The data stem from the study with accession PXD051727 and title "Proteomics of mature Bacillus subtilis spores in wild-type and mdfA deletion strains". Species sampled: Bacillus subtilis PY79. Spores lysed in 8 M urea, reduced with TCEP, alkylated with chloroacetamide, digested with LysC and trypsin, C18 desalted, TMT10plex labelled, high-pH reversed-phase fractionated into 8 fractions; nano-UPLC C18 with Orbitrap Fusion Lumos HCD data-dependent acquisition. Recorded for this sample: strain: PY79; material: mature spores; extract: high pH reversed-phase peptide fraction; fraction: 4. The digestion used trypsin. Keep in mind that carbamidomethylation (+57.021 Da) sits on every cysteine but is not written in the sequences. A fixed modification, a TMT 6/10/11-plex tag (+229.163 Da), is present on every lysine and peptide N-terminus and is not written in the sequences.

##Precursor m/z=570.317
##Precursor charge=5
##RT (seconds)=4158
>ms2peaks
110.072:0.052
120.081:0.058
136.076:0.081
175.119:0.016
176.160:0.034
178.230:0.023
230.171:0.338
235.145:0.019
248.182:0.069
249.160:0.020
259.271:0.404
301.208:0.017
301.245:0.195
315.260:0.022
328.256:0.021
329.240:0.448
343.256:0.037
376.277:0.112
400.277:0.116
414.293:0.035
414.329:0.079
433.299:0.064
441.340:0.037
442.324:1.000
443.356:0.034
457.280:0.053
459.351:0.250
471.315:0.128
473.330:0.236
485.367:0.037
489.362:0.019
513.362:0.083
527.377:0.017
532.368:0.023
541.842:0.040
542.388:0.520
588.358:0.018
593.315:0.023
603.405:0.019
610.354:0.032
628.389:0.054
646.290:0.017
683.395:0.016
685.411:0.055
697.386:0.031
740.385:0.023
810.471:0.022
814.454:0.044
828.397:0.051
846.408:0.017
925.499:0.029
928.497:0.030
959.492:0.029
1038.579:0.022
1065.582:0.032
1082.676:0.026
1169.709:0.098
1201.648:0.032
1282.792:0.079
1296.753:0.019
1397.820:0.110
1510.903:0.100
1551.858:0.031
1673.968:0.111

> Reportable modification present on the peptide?
Yes - deamidation on N4 and oxidation on M8.

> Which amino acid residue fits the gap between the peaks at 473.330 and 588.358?
That is a gap of 115.028, so it matches aspartate (D) (residue mass 115.027).

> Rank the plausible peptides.
LGIN(deam)GENM(ox)VYLDLSHKDPK (confidence 0.99)

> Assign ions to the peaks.
110.072 [Imm-H], 136.076 [Imm-Y], 230.171 [cleaved tag], 315.260 [a(1)], 343.256 [b(1)], 376.277 [y(1)], 400.277 [b(2)], 473.330 [y(2)], 485.367 [a(3)], 513.362 [b(3)], 541.842 [y(5)^2+], 588.358 [y(3)], 610.354 [internal-HKD], 628.389 [b(4)], 685.411 [b(5)], 697.386 [internal-SHKD], 814.454 [b(6)], 928.497 [b(7)], 1082.676 [y(5)], 1169.709 [y(6)], 1282.792 [y(7)], 1397.820 [y(8)], 1510.903 [y(9)], 1673.968 [y(10)]

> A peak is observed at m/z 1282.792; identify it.
At m/z 1282.792 the ion is y(7), which denotes the last 7 residues (LSHKDPK), charge 1+.

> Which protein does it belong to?
Succinate dehydrogenase flavoprotein subunit (sdhA, P08065), residues 301 to 319.